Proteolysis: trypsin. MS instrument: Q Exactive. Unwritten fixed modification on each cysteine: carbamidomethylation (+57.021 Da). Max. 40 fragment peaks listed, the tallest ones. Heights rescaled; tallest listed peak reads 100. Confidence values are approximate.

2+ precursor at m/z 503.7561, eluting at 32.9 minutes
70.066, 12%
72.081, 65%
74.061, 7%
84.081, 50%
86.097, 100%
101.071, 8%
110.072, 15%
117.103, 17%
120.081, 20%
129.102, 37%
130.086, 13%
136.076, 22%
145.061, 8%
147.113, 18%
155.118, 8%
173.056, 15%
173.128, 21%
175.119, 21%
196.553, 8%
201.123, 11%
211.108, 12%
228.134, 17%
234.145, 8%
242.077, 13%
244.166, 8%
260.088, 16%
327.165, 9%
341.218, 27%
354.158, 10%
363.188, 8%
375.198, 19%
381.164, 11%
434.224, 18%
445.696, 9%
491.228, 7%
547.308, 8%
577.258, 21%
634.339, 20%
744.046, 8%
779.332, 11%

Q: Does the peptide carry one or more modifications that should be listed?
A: No modifications to list.

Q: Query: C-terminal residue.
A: Lysine, written K.

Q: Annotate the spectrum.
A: 84.08 is immonium K-NH3; 86.10 is immonium L/I; 129.10 is y1-H2O; 130.09 is y1-NH3; 145.06 is a2; 147.11 is y1; 173.06 is b2; 242.08 is b3-H2O; 260.09 is b3; 363.19 is y3; 434.22 is y4; 547.31 is y5; 634.34 is y6

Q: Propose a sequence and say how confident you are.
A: DGSISIASEK
Certainty: secure

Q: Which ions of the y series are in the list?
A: y1, y3, y4, y5 and y6.